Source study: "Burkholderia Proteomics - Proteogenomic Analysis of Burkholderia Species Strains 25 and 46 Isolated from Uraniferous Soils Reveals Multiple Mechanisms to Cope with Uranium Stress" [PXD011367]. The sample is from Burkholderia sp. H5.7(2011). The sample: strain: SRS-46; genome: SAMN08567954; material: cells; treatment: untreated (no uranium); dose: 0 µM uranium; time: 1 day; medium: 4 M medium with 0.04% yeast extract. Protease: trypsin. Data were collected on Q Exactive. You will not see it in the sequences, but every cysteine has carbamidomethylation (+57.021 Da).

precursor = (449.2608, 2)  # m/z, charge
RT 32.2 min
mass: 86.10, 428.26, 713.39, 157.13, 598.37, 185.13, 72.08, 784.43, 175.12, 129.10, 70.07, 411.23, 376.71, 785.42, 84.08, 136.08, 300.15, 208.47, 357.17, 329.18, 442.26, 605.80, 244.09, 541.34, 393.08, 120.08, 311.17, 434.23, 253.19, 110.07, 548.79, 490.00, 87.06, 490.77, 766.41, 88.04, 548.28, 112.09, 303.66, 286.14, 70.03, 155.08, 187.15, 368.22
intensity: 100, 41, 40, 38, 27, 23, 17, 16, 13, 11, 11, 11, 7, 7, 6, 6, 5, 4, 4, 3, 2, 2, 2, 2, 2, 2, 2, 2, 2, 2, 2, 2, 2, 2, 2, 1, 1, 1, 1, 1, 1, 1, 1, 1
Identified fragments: 175.12 (y1) | 428.26 (y4) | 541.34 (y5) | 598.37 (y6) | 713.39 (y7) | 784.43 (y8) | 185.13 (b2) | 300.15 (b3) | 357.17 (b4) | 411.23 (y4-NH3) | 157.13 (a2) | 155.08 (int(PG)) | 244.09 (int(ADG)) | 286.14 (int(DGL)) | 70.07 (imm. P) | 72.08 (imm. V) | 86.10 (imm. L/I) | 88.04 (imm. D) | 112.09 (imm. R-NH3)
Peptide matches: {"LADGLPGVR": "99%"}
Modified residues: none | Monoisotopic mass: 896.5080 Da | Mass error: -1.0 ppm | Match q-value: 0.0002